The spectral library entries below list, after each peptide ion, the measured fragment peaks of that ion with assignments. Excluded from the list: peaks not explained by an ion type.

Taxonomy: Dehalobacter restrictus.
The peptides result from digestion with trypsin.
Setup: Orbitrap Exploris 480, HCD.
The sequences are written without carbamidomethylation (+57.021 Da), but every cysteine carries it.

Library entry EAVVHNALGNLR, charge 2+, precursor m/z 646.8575
110.071 40 imm. H
158.092 2 y1-NH3
171.113 2 internal AV
173.092 10 a2
175.119 11 y1
183.077 8 b2-H2O
201.087 51 b2
209.140 4 internal VH-CO
237.135 12 internal VH
252.110 10 internal HN
282.145 11 b3-H2O
288.204 2 y2
300.156 40 b3
323.146 2 internal HNA
336.202 2 internal VVH
351.178 3 internal VHN
371.228 3 a4
399.224 4 b4
402.247 2 y3
422.215 2 internal VHNA
436.231 2 internal HNAL
439.235 6 y8-NH3 2+
447.749 69 y8 2+
459.267 17 y4
488.772 3 y9-NH3 2+
497.283 18 y9 2+
508.288 6 a5
518.271 5 b5-H2O
536.282 9 b5
538.302 2 y10-NH3 2+
546.817 8 y10 2+
572.351 19 y5
582.337 5 y11 2+
632.312 3 b6-H2O
637.852 23 precursor-H2O 2+
643.388 38 y6
650.325 6 b6
703.352 3 b7-H2O
721.362 5 b7
740.405 8 y7-NH3
757.431 97 y7
834.450 3 b8
877.464 7 y8-NH3
894.490 100 y8
976.533 2 y9-NH3
993.558 34 y9
1092.631 5 y10
Posterior probability: 99%

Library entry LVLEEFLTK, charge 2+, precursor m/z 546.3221
120.081 17 imm. F
129.102 5 y1-H2O
130.086 3 y1-NH3
147.113 7 y1
185.165 100 a2
187.144 1 internal LT-CO
213.160 34 b2
215.139 8 internal LT
230.150 3 y2-H2O
233.165 1 internal FL-CO
243.134 11 internal LE
248.161 15 y2
249.123 3 internal EF-CO
259.093 3 internal EE
261.160 2 internal FL
277.119 3 internal EF
343.234 1 y3-H2O
361.244 10 y3
362.207 2 internal FLT
372.175 12 internal LEE
388.151 3 internal EEF-H2O
390.202 3 internal EFL
406.161 8 internal EEF
440.243 2 y7 2+
491.250 6 internal EFLT
508.313 12 y4
519.244 12 internal LEEF
619.347 3 y5-H2O
637.355 17 y5
748.386 5 y6-H2O
766.397 25 y6
861.471 4 y7-H2O
879.481 68 y7
978.551 9 y8
Posterior probability: 99%